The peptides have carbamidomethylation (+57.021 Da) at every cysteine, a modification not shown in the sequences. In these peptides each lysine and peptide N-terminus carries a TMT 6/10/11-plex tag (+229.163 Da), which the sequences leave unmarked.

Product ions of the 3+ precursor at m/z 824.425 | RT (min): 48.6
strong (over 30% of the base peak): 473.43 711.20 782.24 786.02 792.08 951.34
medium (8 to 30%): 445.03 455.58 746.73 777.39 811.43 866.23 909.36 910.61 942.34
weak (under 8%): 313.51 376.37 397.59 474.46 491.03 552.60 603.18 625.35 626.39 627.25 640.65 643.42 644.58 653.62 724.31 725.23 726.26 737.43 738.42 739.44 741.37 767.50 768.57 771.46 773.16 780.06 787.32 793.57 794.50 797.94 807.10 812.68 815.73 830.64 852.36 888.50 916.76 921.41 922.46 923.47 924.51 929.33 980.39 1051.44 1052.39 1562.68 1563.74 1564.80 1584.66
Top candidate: KEGDGSATTDAAPATS[+79.9663]PK
Estimated confidence: very high, 98%
Elemental formula: C93[13C]12H175N23[15N]3O39P | Explained intensity: 65% | Backbone bonds with an ion: 8 of 17 | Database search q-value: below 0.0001 | Source protein: Neuromodulin (Gap43, P06837) | Position in protein: 81-98 | Precursor neutral mass: 2470.253 Da | Residues whose order the peaks leave open: K1-D4, G5-T9, P13-A14, S16-P17
Fragment annotation: 376.37 is y1, 909.36 is y6, 455.58 is y6++, 1051.44 is y8, 445.03 is b4++, 653.62 is b9++, 711.20 is b10++, 746.73 is b11++, 1562.68 is b12, 782.24 is b12++, 866.23 is b14++, 916.76 is b15++, 811.43 is y6-H3PO4, 625.35 is y10-H2O++, 737.43 is b11-H2O++, 951.34 is b16-H3PO4++, 473.43 is y2 or b5++, 792.08 is precursor-H3PO4+++, 1052.39 is y8 isotope, 1563.74 is b12 isotope

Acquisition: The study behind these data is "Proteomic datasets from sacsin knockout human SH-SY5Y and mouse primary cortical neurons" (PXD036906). Sample origin: Mus musculus. enzyme=trypsin. Precursor fragmentation: CID. Fragment masses are of low resolution, good to about 0.5 m/z.